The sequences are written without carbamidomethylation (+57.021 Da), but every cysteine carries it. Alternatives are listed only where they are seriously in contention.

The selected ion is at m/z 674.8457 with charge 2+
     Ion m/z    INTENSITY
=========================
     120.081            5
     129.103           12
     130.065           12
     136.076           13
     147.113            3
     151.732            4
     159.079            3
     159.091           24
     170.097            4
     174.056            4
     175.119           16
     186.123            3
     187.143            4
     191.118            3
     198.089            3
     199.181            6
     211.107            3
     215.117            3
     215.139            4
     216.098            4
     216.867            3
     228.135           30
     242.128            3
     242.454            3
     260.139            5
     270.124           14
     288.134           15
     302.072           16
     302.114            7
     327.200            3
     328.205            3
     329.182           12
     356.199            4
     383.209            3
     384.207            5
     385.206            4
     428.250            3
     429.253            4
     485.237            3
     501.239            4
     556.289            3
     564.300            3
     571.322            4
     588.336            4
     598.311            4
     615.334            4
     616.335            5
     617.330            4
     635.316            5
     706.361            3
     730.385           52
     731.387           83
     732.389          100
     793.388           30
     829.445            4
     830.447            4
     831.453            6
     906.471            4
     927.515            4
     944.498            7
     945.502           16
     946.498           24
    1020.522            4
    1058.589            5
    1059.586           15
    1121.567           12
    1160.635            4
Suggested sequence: INTNISAMDTLR (prob. 0.99)
Modified residues: none
Bonds covered: 7 of 11
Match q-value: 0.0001
From protein: Flagellin (BSQ49_10770, A0A3Q8CEH5)
Location: 3-14
Precursor neutral mass: 1347.677 Da
Explained peaks: {"y1": 175.119, "y5": 635.316, "y6": 706.361, "y7": 793.388, "y8": 906.471, "y9": 1020.522, "y10": 1121.567, "b2": 228.135, "b3": 329.182, "b2-NH3": 211.107}

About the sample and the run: Recorded for this sample: organism: Liquorilactobacillus hordei; strain: TMW 1.1822; material: whole culture cells; treatment: none (single culture); time: 10 hour; medium: water kefir medium. Proteins were subjected to digestion with trypsin. The peptide ions were fragmented by HCD; the mass spectrometer was Q Exactive HF.